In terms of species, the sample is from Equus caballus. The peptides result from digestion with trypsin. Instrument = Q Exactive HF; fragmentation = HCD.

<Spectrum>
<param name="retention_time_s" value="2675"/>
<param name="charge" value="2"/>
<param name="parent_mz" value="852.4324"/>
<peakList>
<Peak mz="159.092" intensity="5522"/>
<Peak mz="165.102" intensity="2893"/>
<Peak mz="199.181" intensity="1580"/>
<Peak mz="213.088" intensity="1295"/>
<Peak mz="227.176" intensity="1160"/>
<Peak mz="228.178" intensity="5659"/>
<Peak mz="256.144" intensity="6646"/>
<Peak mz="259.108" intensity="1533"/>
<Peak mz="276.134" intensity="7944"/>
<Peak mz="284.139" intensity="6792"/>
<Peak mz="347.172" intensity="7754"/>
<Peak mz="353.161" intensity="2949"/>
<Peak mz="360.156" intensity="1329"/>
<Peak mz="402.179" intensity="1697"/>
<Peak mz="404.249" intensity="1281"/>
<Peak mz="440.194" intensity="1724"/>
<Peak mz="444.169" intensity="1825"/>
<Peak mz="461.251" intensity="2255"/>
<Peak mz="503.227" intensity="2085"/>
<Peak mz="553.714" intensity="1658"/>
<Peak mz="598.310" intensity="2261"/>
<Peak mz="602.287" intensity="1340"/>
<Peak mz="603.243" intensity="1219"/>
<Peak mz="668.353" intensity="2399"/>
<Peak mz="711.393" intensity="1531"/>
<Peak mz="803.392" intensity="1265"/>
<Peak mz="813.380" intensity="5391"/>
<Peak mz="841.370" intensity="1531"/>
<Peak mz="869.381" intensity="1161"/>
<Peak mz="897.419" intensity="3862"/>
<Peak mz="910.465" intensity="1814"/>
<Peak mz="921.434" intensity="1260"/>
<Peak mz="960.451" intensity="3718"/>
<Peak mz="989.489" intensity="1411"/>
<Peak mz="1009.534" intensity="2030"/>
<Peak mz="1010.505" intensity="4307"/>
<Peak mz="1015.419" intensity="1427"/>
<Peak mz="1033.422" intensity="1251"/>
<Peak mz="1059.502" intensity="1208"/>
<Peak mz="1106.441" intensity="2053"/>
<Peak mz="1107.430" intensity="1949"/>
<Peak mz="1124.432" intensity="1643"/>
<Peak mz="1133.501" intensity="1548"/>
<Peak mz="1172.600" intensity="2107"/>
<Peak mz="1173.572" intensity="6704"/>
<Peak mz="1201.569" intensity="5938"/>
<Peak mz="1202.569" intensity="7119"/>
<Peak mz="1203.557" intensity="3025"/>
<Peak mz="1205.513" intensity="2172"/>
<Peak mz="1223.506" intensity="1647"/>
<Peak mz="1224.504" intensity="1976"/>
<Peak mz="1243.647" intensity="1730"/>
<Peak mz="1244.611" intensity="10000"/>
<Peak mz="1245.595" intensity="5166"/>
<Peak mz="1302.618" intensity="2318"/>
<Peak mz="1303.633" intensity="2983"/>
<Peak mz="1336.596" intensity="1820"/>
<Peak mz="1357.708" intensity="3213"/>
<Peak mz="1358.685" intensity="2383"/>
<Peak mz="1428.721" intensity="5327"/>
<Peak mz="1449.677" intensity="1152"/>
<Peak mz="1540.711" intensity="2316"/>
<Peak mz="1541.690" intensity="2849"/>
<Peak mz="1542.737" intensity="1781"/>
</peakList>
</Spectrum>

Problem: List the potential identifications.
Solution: FQAIAYLNDQAFFR
Est. probability: 0.99

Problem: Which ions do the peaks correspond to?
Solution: 668.35 (y5); 897.42 (y7); 1010.51 (y8); 1173.57 (y9); 1244.61 (y10); 1357.71 (y11); 1428.72 (y12); 276.13 (b2); 347.17 (b3); 259.11 (b2-NH3)

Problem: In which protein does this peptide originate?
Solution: Zinc-alpha-2-glycoprotein (AZGP1, A0A3Q2I8Y6), residues 72 to 85.

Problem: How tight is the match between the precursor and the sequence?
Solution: Against the calculated m/z of 852.4306, the error is +2.1 ppm.

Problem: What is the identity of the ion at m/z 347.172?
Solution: The peak at m/z 347.172 comes from b3, that is, the first 3 residues (FQA), charge 1+.